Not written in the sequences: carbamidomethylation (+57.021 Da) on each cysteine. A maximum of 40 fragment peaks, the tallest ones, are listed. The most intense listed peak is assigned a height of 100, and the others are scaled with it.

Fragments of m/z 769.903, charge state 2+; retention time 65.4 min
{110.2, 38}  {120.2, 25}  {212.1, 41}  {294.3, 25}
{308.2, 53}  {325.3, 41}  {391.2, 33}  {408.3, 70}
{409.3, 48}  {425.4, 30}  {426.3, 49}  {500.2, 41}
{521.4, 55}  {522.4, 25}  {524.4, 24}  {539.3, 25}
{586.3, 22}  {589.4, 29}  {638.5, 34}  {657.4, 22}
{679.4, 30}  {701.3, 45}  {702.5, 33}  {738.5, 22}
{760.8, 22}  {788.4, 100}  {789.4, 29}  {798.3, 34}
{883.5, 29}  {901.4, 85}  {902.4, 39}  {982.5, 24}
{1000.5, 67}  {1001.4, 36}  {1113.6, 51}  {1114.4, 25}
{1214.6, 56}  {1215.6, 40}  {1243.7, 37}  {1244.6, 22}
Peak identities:
500.2 → y4
701.3 → y7
788.4 → y8
901.4 → y9
1000.5 → y10
1113.6 → y11
1214.6 → y12
212.1 → b2
325.3 → b3
426.3 → b4
638.5 → b6
308.2 → b3-NH3
408.3 → b4-H2O
521.4 → b5-H2O
539.3 → b5 or y5-H2O
982.5 → b10 or y10-H2O
760.8 → precursor-H2O++
110.2 → immonium H
522.4 → b5-H2O M+1
789.4 → y8 M+1
902.4 → y9 M+1
1001.4 → y10 M+1
1114.4 → y11 M+1
1215.6 → y12 M+1
Assignment: NPLTLVISGSGHCAL
Confidence in the match: 99%
Mods: only the fixed ones
Chemical formula: C66H111N19O21S
Cleavages seen: 8 of 14
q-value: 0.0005
From protein: Alanine--glyoxylate aminotransferase (AGXT, P21549)
Species: Homo sapiens
Neutral mass: 1537.791 Da
Peptide ends: one end was not made by the enzyme

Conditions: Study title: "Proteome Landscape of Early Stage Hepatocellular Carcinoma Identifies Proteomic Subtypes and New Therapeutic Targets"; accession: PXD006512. Organism: Homo sapiens. The proteins had been digested by trypsin. The peptide ions were fragmented by HCD; the mass spectrometer was Orbitrap Fusion. MS2 resolution: low (0.5 m/z tolerance).